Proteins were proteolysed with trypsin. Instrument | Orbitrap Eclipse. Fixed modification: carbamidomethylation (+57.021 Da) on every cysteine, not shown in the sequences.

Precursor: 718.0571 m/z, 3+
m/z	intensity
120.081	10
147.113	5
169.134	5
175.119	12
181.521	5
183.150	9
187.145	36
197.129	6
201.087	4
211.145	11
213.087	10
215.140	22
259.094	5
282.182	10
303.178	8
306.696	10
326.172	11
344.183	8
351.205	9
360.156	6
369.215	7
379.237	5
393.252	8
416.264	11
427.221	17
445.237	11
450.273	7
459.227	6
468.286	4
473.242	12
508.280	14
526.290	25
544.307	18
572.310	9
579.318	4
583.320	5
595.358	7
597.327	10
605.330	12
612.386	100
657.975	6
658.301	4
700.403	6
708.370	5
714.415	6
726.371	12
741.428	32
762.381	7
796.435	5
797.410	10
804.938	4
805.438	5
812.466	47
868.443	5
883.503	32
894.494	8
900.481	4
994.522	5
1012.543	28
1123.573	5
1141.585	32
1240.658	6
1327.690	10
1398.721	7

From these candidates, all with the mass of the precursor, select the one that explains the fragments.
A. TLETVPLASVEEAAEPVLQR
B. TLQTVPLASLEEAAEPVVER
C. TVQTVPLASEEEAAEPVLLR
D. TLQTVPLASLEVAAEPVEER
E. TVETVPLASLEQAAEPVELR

The peptide is TLETVPLASVEEAAEPVLQR (A).

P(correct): 99%
Interpreted peaks: {"175.119": "y1", "183.150": "int. PL-CO", "187.145": "a2", "197.129": "b2-H2O", "201.087": "int. EA", "211.145": "int. PL", "215.140": "b2", "259.094": "int. EE", "282.182": "int. PLA", "303.178": "y2", "306.696": "y5^2", "326.172": "b3-H2O", "344.183": "b3", "369.215": "int. PLAS", "416.264": "y3", "427.221": "b4-H2O", "468.286": "int. PLASV", "526.290": "b5-H2O", "595.358": "y5-NH3", "597.327": "int. PLASVE", "612.386": "y5", "741.428": "y6", "804.938": "y15^2", "805.438": "y15^2 isotope", "812.466": "y7", "883.503": "y8", "894.494": "b9-H2O", "1012.543": "y9", "1123.573": "y10-H2O", "1141.585": "y10", "1240.658": "y11", "1327.690": "y12", "1398.721": "y13"}